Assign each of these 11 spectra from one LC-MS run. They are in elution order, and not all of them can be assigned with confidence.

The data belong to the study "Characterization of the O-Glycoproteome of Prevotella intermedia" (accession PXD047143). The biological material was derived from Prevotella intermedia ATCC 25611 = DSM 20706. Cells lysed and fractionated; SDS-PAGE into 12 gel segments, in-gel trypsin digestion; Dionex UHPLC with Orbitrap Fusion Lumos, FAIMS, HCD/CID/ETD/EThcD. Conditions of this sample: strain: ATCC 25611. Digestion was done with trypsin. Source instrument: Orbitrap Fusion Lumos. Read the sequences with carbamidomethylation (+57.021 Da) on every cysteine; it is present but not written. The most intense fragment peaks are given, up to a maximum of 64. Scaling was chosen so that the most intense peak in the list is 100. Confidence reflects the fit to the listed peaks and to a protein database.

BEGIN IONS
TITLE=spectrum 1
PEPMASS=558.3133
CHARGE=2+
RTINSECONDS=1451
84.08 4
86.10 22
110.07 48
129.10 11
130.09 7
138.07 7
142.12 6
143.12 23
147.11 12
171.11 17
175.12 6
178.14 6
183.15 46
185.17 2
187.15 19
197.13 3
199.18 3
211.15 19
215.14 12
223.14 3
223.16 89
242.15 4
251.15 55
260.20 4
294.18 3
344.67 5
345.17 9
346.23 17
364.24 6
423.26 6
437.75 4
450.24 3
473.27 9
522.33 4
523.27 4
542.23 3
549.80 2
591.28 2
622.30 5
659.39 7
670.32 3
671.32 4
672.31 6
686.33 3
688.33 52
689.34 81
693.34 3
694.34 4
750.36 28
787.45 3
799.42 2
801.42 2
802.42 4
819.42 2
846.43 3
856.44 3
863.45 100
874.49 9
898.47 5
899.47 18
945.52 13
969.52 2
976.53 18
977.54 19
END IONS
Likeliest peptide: GLASQHVYLK, probability 0.98
Formula: C51H82N14O14
Precursor error: -1.3 ppm
Bonds covered: 8 of 9
Neutral mass: 1114.612 Da
Peptide ends: one end was not made by the enzyme
Fragment ions: y1 +K = 147.11; y2 +L = 260.20; y3 +Y = 423.26; y4 +V = 522.33; y5 +H = 659.39; y6 +Q = 787.45; y7 +S = 874.49; y7++ = 437.75; y8 +A = 945.52; y8++ = 473.27; b2 +GL = 171.11; b3 +A = 242.15; b8 = 856.44; b9 +L = 969.52; y1-H2O = 129.10; y1-NH3 = 130.09; a2 = 143.12; precursor-NH3++ = 549.80; imm. K-NH3 = 84.08; imm. L/I = 86.10; imm. H = 110.07

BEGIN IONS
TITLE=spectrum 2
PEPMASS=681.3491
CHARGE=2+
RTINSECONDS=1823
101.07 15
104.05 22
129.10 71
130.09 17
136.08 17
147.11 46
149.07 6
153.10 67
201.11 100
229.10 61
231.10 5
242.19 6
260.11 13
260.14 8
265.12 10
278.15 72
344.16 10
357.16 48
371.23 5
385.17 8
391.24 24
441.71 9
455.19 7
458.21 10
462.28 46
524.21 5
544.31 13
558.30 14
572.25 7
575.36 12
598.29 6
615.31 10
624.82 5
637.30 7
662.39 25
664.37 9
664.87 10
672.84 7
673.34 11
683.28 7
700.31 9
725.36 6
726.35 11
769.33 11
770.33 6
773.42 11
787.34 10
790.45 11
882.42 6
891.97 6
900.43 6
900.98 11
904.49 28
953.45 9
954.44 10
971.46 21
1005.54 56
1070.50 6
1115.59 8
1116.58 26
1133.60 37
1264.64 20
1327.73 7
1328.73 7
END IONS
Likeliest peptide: PMQTNQSIAIMK, probability 0.99
Formula: C57H100N16O18S2
Precursor error: -0.5 ppm
Bonds covered: 11 of 11
Neutral mass: 1360.684 Da
Peptide ends: one end was not made by the enzyme
Fragment ions: y1 +K = 147.11; y2 +M = 278.15; y3 +I = 391.24; y4 +A = 462.28; y5 +I = 575.36; y6 +S = 662.39; y7 +Q = 790.45; y8 +N = 904.49; y9 +T = 1005.54; y10 +Q = 1133.60; y11 +M = 1264.64; b2 +PM = 229.10; b3 +Q = 357.16; b4 +T = 458.21; b5 +N = 572.25; b6 +Q = 700.31; b7 +S = 787.34; b8 +I = 900.43; b9 +A = 971.46; y1-H2O = 129.10; y1-NH3 = 130.09; y2-H2O = 260.14; y7-NH3 = 773.42; y10-H2O = 1115.59; y10-NH3 = 1116.58; y10-H2O++ = 558.30; b6-NH3 = 683.28; b7-H2O = 769.33; b8-H2O = 882.42; b9-H2O = 953.45; b9-NH3 = 954.44; a2 = 201.11; precursor-NH3++ = 672.84; int MQ = 260.11; int QTN = 344.16; imm. Q = 101.07; imm. M = 104.05; precursor-NH3++ iso1 = 673.34

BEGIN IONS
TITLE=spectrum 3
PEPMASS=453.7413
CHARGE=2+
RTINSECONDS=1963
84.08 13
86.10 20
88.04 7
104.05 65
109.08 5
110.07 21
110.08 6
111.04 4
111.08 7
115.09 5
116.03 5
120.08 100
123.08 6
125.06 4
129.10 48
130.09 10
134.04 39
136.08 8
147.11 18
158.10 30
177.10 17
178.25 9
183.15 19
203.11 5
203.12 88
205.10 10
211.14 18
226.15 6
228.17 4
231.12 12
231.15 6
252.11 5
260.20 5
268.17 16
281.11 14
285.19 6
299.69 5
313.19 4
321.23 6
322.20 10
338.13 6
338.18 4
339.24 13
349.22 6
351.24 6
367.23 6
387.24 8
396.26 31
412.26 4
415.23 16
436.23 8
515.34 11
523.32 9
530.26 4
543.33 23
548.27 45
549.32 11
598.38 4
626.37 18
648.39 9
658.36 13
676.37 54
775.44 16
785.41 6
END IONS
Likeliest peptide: MVKPIGFD, probability 0.99
Formula: C42H67N9O11S
Precursor error: -0.0 ppm
Bonds covered: 6 of 7
Neutral mass: 905.468 Da
Peptide ends: one end was not made by the enzyme
Fragment ions: y1 +D = 134.04; y2 +F = 281.11; y3 +G = 338.13; y5 +PI = 548.27; y6 +K = 676.37; y7 +V = 775.44; b2 +MV = 231.12; b6 = 626.37; y1-H2O = 116.03; y5-H2O = 530.26; y6-H2O = 658.36; a2 = 203.12; int GF-CO = 177.10; int PI-CO = 183.15; int GF = 205.10; int PI = 211.14; int KP = 226.15; int VK = 228.17; int PIG = 268.17; int KPI = 339.24; int KPIG = 396.26; int PIGF = 415.23; imm. K-NH3 = 84.08; imm. L/I = 86.10; imm. D = 88.04; imm. M = 104.05; imm. F = 120.08

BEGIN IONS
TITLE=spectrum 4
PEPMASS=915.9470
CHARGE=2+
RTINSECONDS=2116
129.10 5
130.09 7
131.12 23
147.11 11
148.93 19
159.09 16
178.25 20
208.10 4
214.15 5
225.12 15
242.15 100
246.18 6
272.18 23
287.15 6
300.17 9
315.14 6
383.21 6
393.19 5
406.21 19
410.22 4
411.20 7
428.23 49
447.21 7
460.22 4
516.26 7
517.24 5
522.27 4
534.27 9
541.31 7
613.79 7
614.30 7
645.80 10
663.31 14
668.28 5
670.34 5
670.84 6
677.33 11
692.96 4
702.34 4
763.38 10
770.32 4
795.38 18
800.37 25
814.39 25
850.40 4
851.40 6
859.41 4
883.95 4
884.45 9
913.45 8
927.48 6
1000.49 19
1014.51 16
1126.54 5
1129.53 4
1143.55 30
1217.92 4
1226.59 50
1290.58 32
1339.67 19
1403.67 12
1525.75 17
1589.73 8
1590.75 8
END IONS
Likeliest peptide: LQWIM(ox)ESIHE(me)QCVK, probability 0.80; alternatively LQWIM(ox)E(me)SIHEQCVK, probability 0.05
Neutral mass: 1829.879 Da
Fragment ions under the best match: y1 +K = 147.11; y2 +V = 246.18; y3 +C = 406.21; y4 +Q = 534.27; y5 +E(me) = 677.33; y6 +H = 814.39; y7 +I = 927.48; y8 +S = 1014.51; y9 +E = 1143.55; y10 +M(ox) = 1290.58; y10++ = 645.80; y11 +I = 1403.67; y11++ = 702.34; y12++ +W = 795.38; y13++ +Q = 859.41; b2 +LQ = 242.15; b3 +W = 428.23; b4 +I = 541.31; y1-H2O = 129.10; y1-NH3 = 130.09; y4-H2O = 516.26; y4-NH3 = 517.24; y10-CH4SO = 1226.59; y10-CH4SO++ = 613.79; y11-CH4SO = 1339.67; y12-CH4SO = 1525.75; y12-CH4SO++ = 763.38; y13-H2O++ = 850.40; b2-NH3 = 225.12; b3-H2O = 410.22; b3-NH3 = 411.20; b5-H2O = 670.34; a2 = 214.15; precursor-CH4SO++ = 883.95; int WI-CO = 272.18; int QW-CO = 287.15; int WI = 300.17; int QW = 315.14; int WIM(ox) = 447.21; int IHE(me)Q = 522.27; imm. W = 159.09; y10-CH4SO++ iso1 = 614.30; precursor-CH4SO++ iso1 = 884.45

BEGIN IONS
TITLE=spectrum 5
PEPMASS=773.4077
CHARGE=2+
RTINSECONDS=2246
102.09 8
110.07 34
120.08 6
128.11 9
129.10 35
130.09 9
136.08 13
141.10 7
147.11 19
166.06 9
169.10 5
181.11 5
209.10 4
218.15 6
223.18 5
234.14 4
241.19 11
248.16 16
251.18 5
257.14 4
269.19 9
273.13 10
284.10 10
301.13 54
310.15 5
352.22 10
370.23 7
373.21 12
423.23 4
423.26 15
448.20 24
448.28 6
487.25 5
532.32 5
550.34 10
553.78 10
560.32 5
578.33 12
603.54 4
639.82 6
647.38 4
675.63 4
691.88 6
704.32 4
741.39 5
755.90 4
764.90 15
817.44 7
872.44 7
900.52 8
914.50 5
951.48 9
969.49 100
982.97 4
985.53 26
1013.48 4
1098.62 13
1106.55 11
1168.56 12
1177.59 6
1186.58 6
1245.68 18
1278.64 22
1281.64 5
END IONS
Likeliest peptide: YHFIASLNLNPQ(deam)K, probability 0.98
Formula: C72H108N18O20
Precursor error: +1.4 ppm
Bonds covered: 8 of 12
Neutral mass: 1544.801 Da
Fragment ions: y1 +K = 147.11; y3 +PQ(deam) = 373.21; y4 +N = 487.25; y8 = 914.50; y9 +A = 985.53; y10 +I = 1098.62; y11 +F = 1245.68; y12++ +H = 691.88; b2 +YH = 301.13; b3 +F = 448.20; y1-H2O = 129.10; y1-NH3 = 130.09; a2 = 273.13; precursor-NH3++ = 764.90; imm. H = 110.07; imm. F = 120.08; imm. Y = 136.08

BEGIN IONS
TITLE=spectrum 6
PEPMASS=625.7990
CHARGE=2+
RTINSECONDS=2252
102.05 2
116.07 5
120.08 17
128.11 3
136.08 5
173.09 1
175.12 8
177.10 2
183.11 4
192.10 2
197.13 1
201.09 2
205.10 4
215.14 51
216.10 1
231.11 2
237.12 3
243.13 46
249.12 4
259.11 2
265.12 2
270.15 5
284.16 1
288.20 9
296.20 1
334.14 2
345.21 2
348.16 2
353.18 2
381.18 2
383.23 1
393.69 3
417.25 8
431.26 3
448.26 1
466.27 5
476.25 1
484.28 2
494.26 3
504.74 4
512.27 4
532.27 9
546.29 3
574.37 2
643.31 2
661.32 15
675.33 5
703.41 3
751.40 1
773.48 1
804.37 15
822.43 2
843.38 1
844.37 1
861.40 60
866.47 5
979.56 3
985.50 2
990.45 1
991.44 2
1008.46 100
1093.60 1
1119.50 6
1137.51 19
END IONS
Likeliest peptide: none found
Neutral mass: 1249.583 Da

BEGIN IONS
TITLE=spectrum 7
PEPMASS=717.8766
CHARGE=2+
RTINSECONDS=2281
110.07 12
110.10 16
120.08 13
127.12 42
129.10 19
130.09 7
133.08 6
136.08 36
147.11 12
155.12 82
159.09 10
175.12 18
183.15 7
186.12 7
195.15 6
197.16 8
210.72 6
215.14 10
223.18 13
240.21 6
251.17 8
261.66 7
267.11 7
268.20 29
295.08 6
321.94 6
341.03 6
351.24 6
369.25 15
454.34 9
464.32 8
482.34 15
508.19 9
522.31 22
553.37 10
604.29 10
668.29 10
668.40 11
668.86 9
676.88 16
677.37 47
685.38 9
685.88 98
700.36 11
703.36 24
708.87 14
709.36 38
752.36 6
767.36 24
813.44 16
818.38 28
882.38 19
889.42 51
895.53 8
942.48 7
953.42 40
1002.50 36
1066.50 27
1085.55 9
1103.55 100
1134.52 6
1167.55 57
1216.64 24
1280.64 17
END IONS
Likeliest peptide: (+26)-KLTLADVQM(ox)SMR, probability 0.50; alternatively (+26)-KLTLADVQMSM(ox)R, probability 0.40
Neutral mass: 1433.739 Da
Fragment ions under the best match: y1 +R = 175.12; y5 = 668.29; y6 +V = 767.36; y7 +D = 882.38; y8 +A = 953.42; y9 +L = 1066.50; y10 +T = 1167.55; y11 +L = 1280.64; b1 +(+26)-K = 155.12; b2 +L = 268.20; b3 +T = 369.25; b4 +L = 482.34; b5 +A = 553.37; b6 +D = 668.40; b8 +VQ = 895.53; y5-CH4SO = 604.29; y6-CH4SO = 703.36; y7-CH4SO = 818.38; y8-CH4SO = 889.42; y9-CH4SO = 1002.50; y10-CH4SO = 1103.55; y11-CH4SO = 1216.64; b2-NH3 = 251.17; b3-H2O = 351.24; b4-H2O = 464.32; a1 = 127.12; a2 = 240.21; a4 = 454.34; precursor-CH4SO++ = 685.88; precursor-H2O++ = 708.87; precursor-NH3++ = 709.36

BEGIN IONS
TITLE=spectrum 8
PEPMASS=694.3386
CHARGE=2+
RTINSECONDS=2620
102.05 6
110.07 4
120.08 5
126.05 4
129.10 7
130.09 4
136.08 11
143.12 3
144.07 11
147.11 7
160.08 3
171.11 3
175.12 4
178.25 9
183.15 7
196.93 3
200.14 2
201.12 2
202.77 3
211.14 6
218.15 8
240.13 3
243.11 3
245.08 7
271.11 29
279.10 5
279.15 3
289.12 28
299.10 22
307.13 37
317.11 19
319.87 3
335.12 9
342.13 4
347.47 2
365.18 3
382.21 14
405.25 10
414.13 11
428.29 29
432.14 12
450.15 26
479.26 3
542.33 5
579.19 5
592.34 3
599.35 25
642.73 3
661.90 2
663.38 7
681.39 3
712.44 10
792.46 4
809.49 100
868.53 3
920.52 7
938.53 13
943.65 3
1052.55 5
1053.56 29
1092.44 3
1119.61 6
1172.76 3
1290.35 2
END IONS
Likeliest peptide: (ac)-EYDEPLGNPLAK, probability 0.80
Neutral mass: 1386.663 Da
Fragment ions: y1 +K = 147.11; y2 +A = 218.15; y4 +PL = 428.29; y5 +N = 542.33; y6 +G = 599.35; y7 +L = 712.44; y8 +P = 809.49; y8++ = 405.25; y9 +E = 938.53; y10 +D = 1053.56; b2 +(ac)-EY = 335.12; b3 +D = 450.15; b4 +E = 579.19; y1-H2O = 129.10; y1-NH3 = 130.09; y2-H2O = 200.14; y2-NH3 = 201.12; y8-NH3 = 792.46; y9-H2O = 920.52; b2-H2O = 317.11; b3-H2O = 432.14; a1 = 144.07; a2 = 307.13; int LG-CO = 143.12; int LG = 171.11; int PL-CO = 183.15; int PL = 211.14; int DE = 245.08; int YD = 279.10; int DEP = 342.13; int PLGN = 382.21; int PLGNP = 479.26; int PLGNPL = 592.34; imm. E = 102.05; imm. Y = 136.08

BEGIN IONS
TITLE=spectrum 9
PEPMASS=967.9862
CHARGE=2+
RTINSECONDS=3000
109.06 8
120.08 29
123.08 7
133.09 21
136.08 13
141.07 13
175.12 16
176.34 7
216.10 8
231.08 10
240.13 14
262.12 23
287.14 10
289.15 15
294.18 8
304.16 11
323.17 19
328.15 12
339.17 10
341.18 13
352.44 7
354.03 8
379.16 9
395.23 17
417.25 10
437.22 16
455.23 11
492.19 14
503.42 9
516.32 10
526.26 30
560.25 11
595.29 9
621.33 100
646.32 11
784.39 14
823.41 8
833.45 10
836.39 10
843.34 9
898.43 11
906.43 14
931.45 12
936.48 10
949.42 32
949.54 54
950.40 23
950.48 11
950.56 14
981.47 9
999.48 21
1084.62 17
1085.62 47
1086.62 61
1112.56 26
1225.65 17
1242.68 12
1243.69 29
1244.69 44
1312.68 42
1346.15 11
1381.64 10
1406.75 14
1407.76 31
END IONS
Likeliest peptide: GGFM(ox)TISLLTNYPETFK, probability 0.99
Formula: C89H135N19O27S
Precursor error: +4.3 ppm
Bonds covered: 10 of 16
Neutral mass: 1933.958 Da
Peptide ends: one end was not made by the enzyme
Fragment ions: y2 +FK = 294.18; y3 +T = 395.23; y5 +PE = 621.33; y6 +Y = 784.39; y7 +N = 898.43; y8 +T = 999.48; y9 +L = 1112.56; y10 +L = 1225.65; y11 +S = 1312.68; b3 +GGF = 262.12; b8 = 823.41; b9 +L = 936.48; y8-H2O = 981.47; y12-H2O = 1407.76; b5-H2O = 492.19; b7-CH4SO = 646.32; int PET = 328.15; int TNY = 379.16; imm. F = 120.08; imm. Y = 136.08

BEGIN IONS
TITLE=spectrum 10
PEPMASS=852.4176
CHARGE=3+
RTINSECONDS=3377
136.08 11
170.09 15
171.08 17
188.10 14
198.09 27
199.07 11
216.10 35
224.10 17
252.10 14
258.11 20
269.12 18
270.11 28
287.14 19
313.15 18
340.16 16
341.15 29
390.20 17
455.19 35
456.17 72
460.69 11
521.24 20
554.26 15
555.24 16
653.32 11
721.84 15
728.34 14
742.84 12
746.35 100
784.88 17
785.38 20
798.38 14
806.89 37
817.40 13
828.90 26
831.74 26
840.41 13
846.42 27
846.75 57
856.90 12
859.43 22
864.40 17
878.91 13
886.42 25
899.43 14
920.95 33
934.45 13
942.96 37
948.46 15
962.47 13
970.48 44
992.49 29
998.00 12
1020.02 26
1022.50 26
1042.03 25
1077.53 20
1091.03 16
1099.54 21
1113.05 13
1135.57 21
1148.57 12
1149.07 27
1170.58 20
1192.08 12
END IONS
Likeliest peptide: not identified
Neutral mass: 2554.231 Da

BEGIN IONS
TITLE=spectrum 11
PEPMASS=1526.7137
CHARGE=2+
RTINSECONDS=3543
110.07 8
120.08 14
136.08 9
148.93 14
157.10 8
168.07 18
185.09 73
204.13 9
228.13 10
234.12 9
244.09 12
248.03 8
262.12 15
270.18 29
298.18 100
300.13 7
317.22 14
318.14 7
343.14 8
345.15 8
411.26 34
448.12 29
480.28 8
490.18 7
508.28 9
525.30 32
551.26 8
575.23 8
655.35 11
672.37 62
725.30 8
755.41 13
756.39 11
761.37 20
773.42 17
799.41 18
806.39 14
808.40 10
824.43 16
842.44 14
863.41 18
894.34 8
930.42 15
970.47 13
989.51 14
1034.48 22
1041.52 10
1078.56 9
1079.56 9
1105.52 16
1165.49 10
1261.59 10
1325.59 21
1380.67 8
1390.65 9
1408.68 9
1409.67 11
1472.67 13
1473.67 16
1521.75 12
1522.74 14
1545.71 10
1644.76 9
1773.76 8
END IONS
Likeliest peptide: (+26)-TGIINFTSFASNETAFGYAGNGPM(ox)NMIGK, probability 0.45; alternatively (+26)-TGIINFTSFASNETAFGYAGNGPMNM(ox)IGK, probability 0.40
Neutral mass: 3051.413 Da
Fragment ions under the best match: y2 +GK = 204.13; y3 +I = 317.22; y7 = 806.39; y8 +G = 863.41; y10 +GN = 1034.48; y11 +A = 1105.52; y13 +GY = 1325.59; y14 +F = 1472.67; y16 +TA = 1644.76; b2 +(+26)-TG = 185.09; b3 +I = 298.18; b4 +I = 411.26; b5 +N = 525.30; b6 +F = 672.37; b7 +T = 773.42; b10 +SFA = 1078.56; b13 +SNE = 1408.68; y8-CH4SO = 799.41; y10-CH4SO = 970.47; y11-CH4SO = 1041.52; y13-CH4SO = 1261.59; b5-NH3 = 508.28; b6-NH3 = 655.35; b7-H2O = 755.41; b7-NH3 = 756.39; b8-H2O = 842.44; b9-H2O = 989.51; b13-H2O = 1390.65; a2 = 157.10; a3 = 270.18; a13 = 1380.67; int IN = 228.13; int NF-CO = 234.12; int NE = 244.09; int NF = 262.12; int PM(ox)NM = 490.18; imm. F = 120.08; imm. Y = 136.08; b10 iso1 = 1079.56; b13 iso1 = 1409.67; y14 iso1 = 1473.67